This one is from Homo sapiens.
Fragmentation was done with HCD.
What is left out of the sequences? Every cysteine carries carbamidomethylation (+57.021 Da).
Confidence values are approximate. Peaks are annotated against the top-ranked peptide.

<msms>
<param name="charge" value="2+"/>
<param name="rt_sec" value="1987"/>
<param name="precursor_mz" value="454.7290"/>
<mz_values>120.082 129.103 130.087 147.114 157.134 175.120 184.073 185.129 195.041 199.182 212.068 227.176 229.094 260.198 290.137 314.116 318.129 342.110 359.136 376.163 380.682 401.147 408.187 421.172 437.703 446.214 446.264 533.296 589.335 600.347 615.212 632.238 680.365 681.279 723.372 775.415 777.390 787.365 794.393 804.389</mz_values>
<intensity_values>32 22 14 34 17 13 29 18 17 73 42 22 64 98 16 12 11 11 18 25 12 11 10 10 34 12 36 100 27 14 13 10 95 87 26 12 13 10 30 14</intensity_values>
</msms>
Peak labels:
147.114,y1
260.198,y2
446.264,y4
533.296,y5
680.365,y6
229.094,b2
376.163,b3
129.103,y1-H2O
130.087,y1-NH3
212.068,b2-NH3
359.136,b3-NH3
632.238,b6-NH3
446.214,p-NH3²⁺
421.172,int FSAD
120.082,imm(F)
Leading candidate: NNFSADIK
Certainty: 99%
Modifications: none
Elemental formula: C39H61N11O14
Calculated mass: 907.4399 Da
Share of listed intensity explained: 52%